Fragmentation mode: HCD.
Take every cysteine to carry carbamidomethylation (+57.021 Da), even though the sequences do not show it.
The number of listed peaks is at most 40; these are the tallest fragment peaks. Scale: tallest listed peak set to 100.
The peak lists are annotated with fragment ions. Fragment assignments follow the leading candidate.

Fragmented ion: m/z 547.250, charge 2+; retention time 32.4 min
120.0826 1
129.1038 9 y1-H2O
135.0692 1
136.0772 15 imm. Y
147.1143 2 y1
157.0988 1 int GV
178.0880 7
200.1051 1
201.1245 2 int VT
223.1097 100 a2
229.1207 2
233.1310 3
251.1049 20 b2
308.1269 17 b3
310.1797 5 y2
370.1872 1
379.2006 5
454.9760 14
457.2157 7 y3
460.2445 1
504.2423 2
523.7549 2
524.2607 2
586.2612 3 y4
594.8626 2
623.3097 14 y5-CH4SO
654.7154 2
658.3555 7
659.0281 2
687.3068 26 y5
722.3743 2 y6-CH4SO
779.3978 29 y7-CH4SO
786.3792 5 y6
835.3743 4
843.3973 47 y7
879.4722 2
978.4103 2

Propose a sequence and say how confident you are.
SYGVTEM(+15.99)YK
Confidence: 99%